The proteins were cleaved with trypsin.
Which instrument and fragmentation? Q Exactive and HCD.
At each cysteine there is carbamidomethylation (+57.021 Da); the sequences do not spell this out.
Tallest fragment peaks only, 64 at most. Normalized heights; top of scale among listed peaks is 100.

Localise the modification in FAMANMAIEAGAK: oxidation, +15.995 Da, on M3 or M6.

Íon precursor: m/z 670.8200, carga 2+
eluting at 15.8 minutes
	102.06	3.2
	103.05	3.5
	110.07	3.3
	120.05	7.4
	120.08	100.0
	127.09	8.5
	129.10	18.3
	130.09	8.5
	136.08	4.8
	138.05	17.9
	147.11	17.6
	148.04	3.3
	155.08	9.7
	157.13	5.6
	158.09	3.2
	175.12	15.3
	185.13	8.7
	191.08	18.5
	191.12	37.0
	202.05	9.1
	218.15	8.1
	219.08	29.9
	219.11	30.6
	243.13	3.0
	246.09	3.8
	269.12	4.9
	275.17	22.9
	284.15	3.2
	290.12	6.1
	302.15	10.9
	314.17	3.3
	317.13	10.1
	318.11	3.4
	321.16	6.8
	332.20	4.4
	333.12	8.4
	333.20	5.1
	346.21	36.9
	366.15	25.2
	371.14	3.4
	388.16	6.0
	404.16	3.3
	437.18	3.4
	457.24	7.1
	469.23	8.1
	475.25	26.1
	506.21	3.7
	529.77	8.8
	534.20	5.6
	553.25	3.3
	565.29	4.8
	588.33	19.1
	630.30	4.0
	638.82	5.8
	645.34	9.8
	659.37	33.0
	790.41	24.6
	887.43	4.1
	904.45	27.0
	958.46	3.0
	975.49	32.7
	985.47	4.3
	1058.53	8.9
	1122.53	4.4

Ion(s) b3 at 366.15, y9 at 904.45 and y10 at 975.49: match for M3, no match for M6. Answer: M3 (FAM(+15.99)ANMAIEAGAK).

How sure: 99%
Annotated peaks: imm. E = 102.06, imm. F = 120.08, y1-H2O = 129.10, y1-NH3 = 130.09, y1 = 147.11, internal AI-CO = 157.13, internal AI = 185.13, internal AM(+15.99)-CO = 191.08, a2 = 191.12, y2 = 218.15, internal AM(+15.99) = 219.08, b2 = 219.11, internal IE = 243.13, internal NM = 246.09, y3 = 275.17, internal AM(+15.99)A = 290.12, b3-CH4SO = 302.15, internal AIE = 314.17, internal ANM = 317.13, internal M(+15.99)AN = 333.12, y4 = 346.21, b3 = 366.15, internal ANMA = 388.16, internal AM(+15.99)AN = 404.16, b4 = 437.18, y5-H2O = 457.24, y5 = 475.25, b5-NH3 = 534.20, y11-NH3²⁺ = 553.25, y6 = 588.33, parent-CH4SO²⁺ = 638.82, y7 = 659.37, y8 = 790.41, y9-NH3 = 887.43, y9 = 904.45, y10-NH3 = 958.46, y10 = 975.49, y11-CH4SO = 1058.53, y11 = 1122.53